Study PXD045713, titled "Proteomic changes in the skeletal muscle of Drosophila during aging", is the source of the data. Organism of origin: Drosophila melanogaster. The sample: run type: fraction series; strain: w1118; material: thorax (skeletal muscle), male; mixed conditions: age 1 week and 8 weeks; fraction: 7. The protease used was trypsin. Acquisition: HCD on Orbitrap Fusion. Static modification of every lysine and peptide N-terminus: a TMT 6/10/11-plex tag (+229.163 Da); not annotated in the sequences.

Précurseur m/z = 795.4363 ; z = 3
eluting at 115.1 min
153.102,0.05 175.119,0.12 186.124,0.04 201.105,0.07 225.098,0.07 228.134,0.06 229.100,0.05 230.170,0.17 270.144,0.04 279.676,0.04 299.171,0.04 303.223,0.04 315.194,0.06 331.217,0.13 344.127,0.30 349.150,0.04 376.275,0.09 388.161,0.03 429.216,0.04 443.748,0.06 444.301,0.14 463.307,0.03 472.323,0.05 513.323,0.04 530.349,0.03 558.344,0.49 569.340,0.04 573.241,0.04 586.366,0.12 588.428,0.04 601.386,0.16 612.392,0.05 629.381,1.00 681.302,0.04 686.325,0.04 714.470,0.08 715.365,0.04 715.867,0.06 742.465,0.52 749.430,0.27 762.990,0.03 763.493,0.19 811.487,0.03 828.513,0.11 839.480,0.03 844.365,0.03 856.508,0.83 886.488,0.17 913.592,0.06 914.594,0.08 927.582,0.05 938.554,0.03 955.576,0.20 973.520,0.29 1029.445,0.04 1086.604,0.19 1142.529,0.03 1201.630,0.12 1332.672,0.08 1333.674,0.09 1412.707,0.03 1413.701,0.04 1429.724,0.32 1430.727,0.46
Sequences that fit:
1) TLNALNVPMDISHYNALLR, almost certain, 99%
Molecular formula: C103[13C]4H175N28[15N]O30S
Error: -0.6 ppm
Bond coverage: 16 of 18
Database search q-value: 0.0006
From protein: Leucine-rich PPR motif-containing protein, mitochondrial (bsf, Q9VJ86)
Taxon: Drosophila melanogaster
Order not fixed by the main ion series: A16-L18
What each peak is: 175.119 -> y1+ | 201.105 -> int. PM-CO | 225.098 -> int. SH | 228.134 -> int. LN | 229.100 -> int. PM | 230.170 -> whole tag | 299.171 -> int. LNA | 303.223 -> a1+ | 331.217 -> b1+ | 344.127 -> int. PMD | 349.150 -> int. YNA | 388.161 -> int. SHY | 443.748 -> y7++ | 444.301 -> b2+ | 472.323 -> y4+ | 530.349 -> a3+ | 558.344 -> b3+ | 569.340 -> y5-NH3+ | 586.366 -> y5+ | 601.386 -> a4+ | 629.381 -> b4+ | 681.302 -> int. PMDISH | 714.470 -> a5+ | 715.365 -> y12++ | 715.867 -> y12++ M+1 | 742.465 -> b5+ | 749.430 -> y6+ | 828.513 -> a6+ | 839.480 -> b6-NH3+ | 856.508 -> b6+ | 886.488 -> y7+ | 927.582 -> a7+ | 938.554 -> b7-NH3+ | 955.576 -> b7+ | 973.520 -> y8+ | 1086.604 -> y9+ | 1201.630 -> y10+ | 1332.672 -> y11+ | 1333.674 -> y11+ M+1 | 1412.707 -> y12-NH3+ | 1413.701 -> y12-NH3+ M+1 | 1429.724 -> y12+ | 1430.727 -> y12+ M+1